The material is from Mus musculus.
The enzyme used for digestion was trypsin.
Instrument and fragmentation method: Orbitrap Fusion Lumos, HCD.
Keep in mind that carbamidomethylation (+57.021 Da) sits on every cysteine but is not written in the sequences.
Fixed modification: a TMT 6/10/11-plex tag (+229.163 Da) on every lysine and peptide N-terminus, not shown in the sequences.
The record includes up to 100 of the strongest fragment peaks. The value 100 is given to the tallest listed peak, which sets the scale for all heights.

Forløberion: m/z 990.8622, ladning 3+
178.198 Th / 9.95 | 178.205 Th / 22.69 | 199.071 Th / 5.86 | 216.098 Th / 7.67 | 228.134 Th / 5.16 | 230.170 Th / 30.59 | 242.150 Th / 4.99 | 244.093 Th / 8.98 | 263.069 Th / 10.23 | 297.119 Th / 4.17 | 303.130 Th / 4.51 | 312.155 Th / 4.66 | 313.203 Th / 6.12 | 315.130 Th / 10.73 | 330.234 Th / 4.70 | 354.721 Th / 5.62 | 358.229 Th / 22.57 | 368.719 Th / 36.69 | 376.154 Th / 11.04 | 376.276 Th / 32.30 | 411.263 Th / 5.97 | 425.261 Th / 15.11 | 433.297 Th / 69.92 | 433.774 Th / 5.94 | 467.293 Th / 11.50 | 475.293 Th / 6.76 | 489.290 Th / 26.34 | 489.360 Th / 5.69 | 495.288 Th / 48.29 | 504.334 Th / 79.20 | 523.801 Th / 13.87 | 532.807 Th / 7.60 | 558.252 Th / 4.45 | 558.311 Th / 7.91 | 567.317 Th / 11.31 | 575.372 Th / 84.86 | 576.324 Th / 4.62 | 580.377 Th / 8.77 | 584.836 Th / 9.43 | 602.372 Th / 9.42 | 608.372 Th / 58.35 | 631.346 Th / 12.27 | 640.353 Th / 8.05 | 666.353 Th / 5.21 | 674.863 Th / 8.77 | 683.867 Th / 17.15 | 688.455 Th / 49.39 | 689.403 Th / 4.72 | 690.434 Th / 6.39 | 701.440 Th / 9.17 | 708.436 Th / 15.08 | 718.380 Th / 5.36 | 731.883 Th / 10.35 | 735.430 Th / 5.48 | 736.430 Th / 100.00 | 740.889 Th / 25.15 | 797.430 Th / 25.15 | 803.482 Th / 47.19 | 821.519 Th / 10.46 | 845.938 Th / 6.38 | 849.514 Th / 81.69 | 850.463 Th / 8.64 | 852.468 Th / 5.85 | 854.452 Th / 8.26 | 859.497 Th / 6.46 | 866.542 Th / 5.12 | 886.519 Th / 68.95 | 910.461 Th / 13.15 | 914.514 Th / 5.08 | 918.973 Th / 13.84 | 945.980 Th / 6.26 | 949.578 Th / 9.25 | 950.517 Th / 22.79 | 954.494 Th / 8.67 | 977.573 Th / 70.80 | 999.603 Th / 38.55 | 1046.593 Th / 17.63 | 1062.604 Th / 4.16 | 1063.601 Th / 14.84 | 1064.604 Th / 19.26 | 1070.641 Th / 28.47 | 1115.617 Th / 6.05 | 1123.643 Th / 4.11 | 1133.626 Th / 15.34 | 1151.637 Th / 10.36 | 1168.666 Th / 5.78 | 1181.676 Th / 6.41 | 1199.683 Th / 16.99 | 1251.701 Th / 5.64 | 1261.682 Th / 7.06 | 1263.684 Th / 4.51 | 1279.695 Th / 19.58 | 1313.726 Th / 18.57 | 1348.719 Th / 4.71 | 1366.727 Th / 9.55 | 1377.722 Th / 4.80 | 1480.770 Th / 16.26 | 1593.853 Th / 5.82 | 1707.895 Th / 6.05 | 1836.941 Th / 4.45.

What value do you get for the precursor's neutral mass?
2969.565 Da. Working: subtract the proton mass 1.00728 from the m/z, then multiply by 3.

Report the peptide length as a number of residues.
23 residues in total.

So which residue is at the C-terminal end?
K (lysine).

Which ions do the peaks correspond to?
b(4) (736.430) | y(4) (575.372) | b(5) (849.514) | y(3) (504.334) | b(6) (977.573) | y(2) (433.297) | y(7)-64 (886.519) | b(3) (608.372) | y(5) (688.455) | b(2) (495.288) | y(6) (803.482) | y(8)-64 (999.603) | b(4)(2+) (368.719) | y(1) (376.276) | whole tag (230.170) | y(9)-64 (1070.641) | b(6)(2+) (489.290) | b(11)(2+) (740.889) | b(12)(2+) (797.430) | y(7) (950.517) | b(1) (358.229) | b(9) (1279.695) | b(7) (1064.604) | y(11)-64 (1313.726) | b(7)-18 (1046.593) | b(10)(2+) (683.867) | y(10)-64 (1199.683) | b(11) (1480.770) | b(8)-18 (1133.626) | b(5)(2+) (425.261) | a(4) (708.436) | y(8) (1063.601) | b(7)-18(2+) (523.801) | b(14)(2+) (918.973) | b(9)-18(2+) (631.346) | a(2) (467.293) | b(8)-18(2+) (567.317) | int IM(ox)D (376.154) | int NEA (315.130) | a(5) (821.519) | b(8) (1151.637) | b(11)-18(2+) (731.883) | int M(ox)D (263.069) | b(10) (1366.727) | a(6) (949.578) | int NE (244.093) | a(3) (580.377) | b(10)-18(2+) (674.863) | b(15)(2+) (954.494) | b(13)(2+) (854.452) | b(9)(2+) (640.353) | int QS (216.098) | b(7)(2+) (532.807) | b(9)-18 (1261.682) | b(13)-17(2+) (845.938) | b(15)-17(2+) (945.980) | b(13) (1707.895) | b(12) (1593.853) | a(9) (1251.701) | int NL (228.134) | int LQ (242.150) | y(11) (1377.722) | b(10)-18 (1348.719) | a(1) (330.234) | b(8)(2+) (576.324) | int QSS (303.130) | y(10) (1263.684) | b(14) (1836.941) | int NEA-18 (297.119) | a(8) (1123.643)

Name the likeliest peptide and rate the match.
{"QHLQIQSSQSNLNEAIM(ox)DLAAGK": "99%"}

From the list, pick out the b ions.
b1, b2, b3, b4, b5, b6, b7, b8, b9, b10, b11, b12, b13, b14 and b15.